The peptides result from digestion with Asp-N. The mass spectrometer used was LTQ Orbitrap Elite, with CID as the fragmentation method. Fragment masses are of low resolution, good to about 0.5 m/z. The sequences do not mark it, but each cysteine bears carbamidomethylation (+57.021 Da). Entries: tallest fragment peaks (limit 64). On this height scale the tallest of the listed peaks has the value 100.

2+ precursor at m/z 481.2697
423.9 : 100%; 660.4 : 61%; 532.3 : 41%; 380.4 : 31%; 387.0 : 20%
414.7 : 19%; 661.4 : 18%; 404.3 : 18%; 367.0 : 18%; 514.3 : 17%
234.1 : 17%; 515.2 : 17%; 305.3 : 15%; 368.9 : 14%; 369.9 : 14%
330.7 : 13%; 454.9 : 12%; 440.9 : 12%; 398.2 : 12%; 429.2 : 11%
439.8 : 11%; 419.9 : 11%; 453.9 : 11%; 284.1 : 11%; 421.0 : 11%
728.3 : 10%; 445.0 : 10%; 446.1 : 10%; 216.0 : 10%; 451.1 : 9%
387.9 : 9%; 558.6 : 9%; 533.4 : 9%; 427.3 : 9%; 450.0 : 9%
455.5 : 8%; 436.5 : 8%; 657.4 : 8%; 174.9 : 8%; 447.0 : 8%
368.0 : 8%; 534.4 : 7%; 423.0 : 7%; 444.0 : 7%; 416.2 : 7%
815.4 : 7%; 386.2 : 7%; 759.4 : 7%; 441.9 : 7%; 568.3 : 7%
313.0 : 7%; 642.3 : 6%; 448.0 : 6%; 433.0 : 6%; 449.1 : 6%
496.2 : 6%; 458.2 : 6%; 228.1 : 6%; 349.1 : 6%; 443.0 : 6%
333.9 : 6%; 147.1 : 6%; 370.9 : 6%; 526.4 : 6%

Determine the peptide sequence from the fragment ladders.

Precursor m/z 481.2697, charge 2+, neutral mass 960.525 Da.

y ladder, starting at 19.018 for water plus a proton, read from the C-terminus:
y1 147.1: +128.1 = K/Q
y2 234.1: +87.0 = S
y3 305.3: +71.2 = A
y4 404.3: +99.0 = V
y5 532.3: +128.0 = K/Q
y6 660.4: +128.1 = K/Q
y7 759.4: +99.0 = V
From the last y ion to the whole peptide (MH+): 202.1 = a gap consistent with A + M, or D + S, or T + T

b series (read from the N-terminus; start 1.007, a proton):
b ion 657.4: +656.4 = an unresolved gap
b ion 728.3: +70.9 = A
b ion 815.4: +87.1 = S
Gap from the last b ion to MH+ - H2O: 128.1 = K/Q

Putting the steps together: (202.1 Da)V(K/Q)(K/Q)VAS(K/Q). This is not a full sequence.

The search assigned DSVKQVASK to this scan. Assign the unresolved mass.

- DS: calculated 202.059, observed 202.1
The peptide's calculated mass is 960.524 Da.

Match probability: 99%
Peak labels:
147.1	y1 +K
234.1	y2 +S
305.3	y3 +A
404.3	y4 +V
532.3	y5 +Q
660.4	y6 +K
330.7	y6++
759.4	y7 +V
380.4	y7++
423.9	y8++ +S
657.4	b6
728.3	b7 +A
815.4	b8 +S
386.2	y4-H2O
514.3	y5-H2O
642.3	y6-H2O
284.1	b3-H2O
533.4	y5 13C
661.4	y6 13C